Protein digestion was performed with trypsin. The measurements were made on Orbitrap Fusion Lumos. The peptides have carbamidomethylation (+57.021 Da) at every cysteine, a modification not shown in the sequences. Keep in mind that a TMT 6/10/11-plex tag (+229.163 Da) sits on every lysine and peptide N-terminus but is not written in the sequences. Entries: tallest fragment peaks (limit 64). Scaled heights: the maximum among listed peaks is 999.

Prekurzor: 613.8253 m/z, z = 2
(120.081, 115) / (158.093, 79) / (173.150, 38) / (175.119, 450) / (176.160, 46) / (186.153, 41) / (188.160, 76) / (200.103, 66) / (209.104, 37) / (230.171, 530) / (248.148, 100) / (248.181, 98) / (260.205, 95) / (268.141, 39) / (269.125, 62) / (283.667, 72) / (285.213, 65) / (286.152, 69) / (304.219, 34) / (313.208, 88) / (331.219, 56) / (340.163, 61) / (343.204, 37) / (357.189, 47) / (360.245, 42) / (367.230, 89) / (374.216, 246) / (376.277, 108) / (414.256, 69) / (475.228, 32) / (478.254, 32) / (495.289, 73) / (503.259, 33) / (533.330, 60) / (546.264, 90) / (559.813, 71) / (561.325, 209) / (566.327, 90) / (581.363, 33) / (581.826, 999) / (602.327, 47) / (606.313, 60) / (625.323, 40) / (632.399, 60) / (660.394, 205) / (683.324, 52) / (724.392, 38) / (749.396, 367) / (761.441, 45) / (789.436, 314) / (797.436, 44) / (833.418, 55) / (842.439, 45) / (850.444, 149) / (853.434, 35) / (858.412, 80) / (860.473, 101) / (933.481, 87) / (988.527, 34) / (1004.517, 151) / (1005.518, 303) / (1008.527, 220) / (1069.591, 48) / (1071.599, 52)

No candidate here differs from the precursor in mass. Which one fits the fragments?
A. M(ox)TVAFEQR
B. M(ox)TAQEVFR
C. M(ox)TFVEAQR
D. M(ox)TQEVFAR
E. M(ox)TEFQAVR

C: M(ox)TFVEAQR.

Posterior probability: 99%
Assignments:
581.826	parent-CH4SO++
230.171	cleaved tag
175.119	y_1
749.396	y_6
789.436	b_5-CH4SO
374.216	y_3
561.325	b_3-CH4SO
660.394	b_4-CH4SO
850.444	y_7
120.081	F immonium
860.473	b_6-CH4SO
158.093	y_1-NH3
286.152	y_2-NH3
414.256	b_2-CH4SO
833.418	y_7-NH3
602.327	y_5
357.189	y_3-NH3
625.323	b_3
724.392	b_4
853.434	b_5
988.527	b_7-CH4SO
503.259	y_4
478.254	b_2
Probably co-isolated: HQAFEAELHANADR/3 at m/z 613.31, with y_4 475.228, b_2 495.289, y_5 546.264, b_3 566.327, y_6 683.324, b_5 842.439